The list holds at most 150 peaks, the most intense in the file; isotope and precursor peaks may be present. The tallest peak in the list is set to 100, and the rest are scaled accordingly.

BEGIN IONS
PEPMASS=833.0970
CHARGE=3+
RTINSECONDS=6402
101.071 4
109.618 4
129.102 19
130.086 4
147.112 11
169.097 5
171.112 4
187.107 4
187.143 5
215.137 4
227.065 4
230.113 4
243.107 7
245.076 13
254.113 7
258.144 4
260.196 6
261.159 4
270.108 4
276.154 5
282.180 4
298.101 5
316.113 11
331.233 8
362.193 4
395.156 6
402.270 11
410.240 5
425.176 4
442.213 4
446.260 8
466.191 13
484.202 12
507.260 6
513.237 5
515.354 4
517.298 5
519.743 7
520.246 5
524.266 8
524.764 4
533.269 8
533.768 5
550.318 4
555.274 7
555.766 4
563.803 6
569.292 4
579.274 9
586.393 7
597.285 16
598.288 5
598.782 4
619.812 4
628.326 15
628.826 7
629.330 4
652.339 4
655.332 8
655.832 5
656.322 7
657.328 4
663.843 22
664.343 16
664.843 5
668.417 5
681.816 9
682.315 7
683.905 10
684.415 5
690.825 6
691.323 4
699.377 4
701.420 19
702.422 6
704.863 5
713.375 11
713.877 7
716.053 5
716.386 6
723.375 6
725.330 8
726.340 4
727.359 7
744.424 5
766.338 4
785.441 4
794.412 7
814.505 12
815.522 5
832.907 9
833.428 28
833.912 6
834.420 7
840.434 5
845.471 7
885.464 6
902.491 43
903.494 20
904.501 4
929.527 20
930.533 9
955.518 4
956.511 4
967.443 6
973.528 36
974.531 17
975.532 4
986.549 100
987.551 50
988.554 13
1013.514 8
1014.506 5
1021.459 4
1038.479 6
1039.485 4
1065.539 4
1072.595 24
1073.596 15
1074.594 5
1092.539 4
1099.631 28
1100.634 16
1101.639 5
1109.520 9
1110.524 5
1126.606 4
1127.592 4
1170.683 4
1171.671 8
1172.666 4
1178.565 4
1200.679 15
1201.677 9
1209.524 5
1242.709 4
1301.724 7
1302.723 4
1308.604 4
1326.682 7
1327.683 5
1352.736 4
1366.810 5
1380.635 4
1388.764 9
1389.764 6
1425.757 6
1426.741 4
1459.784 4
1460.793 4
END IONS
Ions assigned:
  147.112 y1 +K
  260.196 y2 +L
  331.233 y3 +A
  402.270 y4 +A
  515.354 y5 +L
  586.393 y6 +A
  701.420 y7 +D
  814.505 y8 +I
  929.527 y9 +D
  986.549 y10 +G
  1099.631 y11 +L
  550.318 y11(2+)
  1200.679 y12 +T
  1301.724 y13 +T
  1388.764 y14 +S
  1459.784 y15 +A
  245.076 b2 +ED
  316.113 b3 +A
  484.202 b5 +PA
  597.285 b6 +I
  967.443 b9 +QNQ
  1038.479 b10 +A
  1109.520 b11 +A
  129.102 y1-H2O
  130.086 y1-NH3
  227.065 b2-H2O
  298.101 b3-H2O
  395.156 b4-H2O
  466.191 b5-H2O
  579.274 b6-H2O
  1021.459 b10-NH3
  1380.635 b14-H2O
  569.292 a6
  169.097 internal AP
  171.112 internal LG
  187.143 internal TL-CO
  215.137 internal TL
  230.113 internal AAS
  243.107 internal QN
  282.180 internal PAI
  410.240 internal PAIQ
  652.339 internal PAIQNQ
  101.071 imm(Q)
  598.288 b6 isotope
  702.422 y7 isotope
  930.533 y9 isotope
  987.551 y10 isotope
  988.554 y10 2nd isotope
  1039.485 b10 isotope
  1100.634 y11 isotope
  1101.639 y11 2nd isotope
  1110.524 b11 isotope
  1201.677 y12 isotope
  1302.723 y13 isotope
  1389.764 y14 isotope
  1460.793 y15 isotope
Sequence: EDAPAIQNQAASTTLGDIDALAALK 0.99
Mods: none
Formula: C106H177N29O40
Precursor error: -0.6 ppm
Explained intensity: 46%
Backbone bonds with an ion: 20 of 24
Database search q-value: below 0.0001
Neutral mass: 2496.269 Da
Order not fixed by the main ion series: E1-D2, P4-A5, Q7-Q9
Probably co-isolated: KLANQLGC[Carbamidomethyl]QLEAVVAGTNLAGIEK, charge 3, m/z 833.11; its peaks: y2 276.154, y4 446.260, y5 517.298, y7 744.424, y8 845.471, y9 902.491, y10 973.528, b9 1013.514, y11 1072.595, b10 1126.606, y12 1171.671, y13 1242.709, b12 1326.682

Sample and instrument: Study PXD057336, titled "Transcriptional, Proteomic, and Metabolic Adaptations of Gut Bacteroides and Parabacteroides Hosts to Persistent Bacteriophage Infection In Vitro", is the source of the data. Proteins were subjected to digestion with trypsin. MS/MS on Orbitrap Exploris 480, fragmentation by HCD.